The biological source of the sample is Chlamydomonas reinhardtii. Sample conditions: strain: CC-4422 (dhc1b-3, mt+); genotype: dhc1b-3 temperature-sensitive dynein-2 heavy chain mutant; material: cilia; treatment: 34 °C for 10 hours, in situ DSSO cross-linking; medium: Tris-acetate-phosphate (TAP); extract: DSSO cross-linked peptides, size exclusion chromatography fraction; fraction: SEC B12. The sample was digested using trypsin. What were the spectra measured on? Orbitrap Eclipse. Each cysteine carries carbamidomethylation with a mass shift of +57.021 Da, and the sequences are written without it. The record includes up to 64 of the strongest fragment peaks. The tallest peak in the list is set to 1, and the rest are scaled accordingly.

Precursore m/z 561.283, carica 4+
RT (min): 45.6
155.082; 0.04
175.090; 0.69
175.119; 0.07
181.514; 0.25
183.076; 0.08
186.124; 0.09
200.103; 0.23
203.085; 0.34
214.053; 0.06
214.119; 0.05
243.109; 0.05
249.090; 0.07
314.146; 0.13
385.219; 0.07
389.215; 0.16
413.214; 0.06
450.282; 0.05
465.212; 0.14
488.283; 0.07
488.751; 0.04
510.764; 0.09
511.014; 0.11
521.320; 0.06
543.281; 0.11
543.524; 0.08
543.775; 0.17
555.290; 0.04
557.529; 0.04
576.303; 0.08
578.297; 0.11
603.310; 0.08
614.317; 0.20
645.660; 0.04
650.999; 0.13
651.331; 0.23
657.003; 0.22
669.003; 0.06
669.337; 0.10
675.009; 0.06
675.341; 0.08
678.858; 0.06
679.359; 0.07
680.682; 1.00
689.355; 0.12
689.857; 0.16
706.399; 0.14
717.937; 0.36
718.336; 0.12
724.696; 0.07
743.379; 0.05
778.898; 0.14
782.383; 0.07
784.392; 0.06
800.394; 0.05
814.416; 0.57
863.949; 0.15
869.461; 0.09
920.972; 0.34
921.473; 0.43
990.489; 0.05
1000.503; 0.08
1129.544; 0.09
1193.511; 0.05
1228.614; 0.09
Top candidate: AMAQNVAAEKVEMYGQAFKR
How sure: almost certain
Formula: C97H156N28O29S2
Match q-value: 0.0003
Source protein: Outer dynein arm protein 1 (ODA1, A8JF70)
Taxon: Chlamydomonas reinhardtii
Residues whose order the peaks leave open: G15-Q16, F18-K19
Peak identities:
mz,ion
175.090,a2
175.119,y1
186.124,int. NV-CO
200.103,int. AQ
203.085,b2
214.119,int. NV
243.109,int. QN
314.146,int. AQN
413.214,int. AQNV
450.282,y3
510.764,y18 4+
511.014,y18 4+ M+1
521.320,y4
543.281,y14 3+
543.524,y19 4+
543.775,y19 4+ M+1
576.303,y15 3+
614.317,y16 3+
657.003,y17 3+
678.858,y11 2+
679.359,y11 2+ M+1
680.682,y18 3+
706.399,y6
743.379,y12 2+
778.898,y13 2+
814.416,y14 2+
863.949,y15 2+
869.461,y7
920.972,y16 2+
921.473,y16 2+ M+1
1000.503,y8
1129.544,y9
1228.614,y10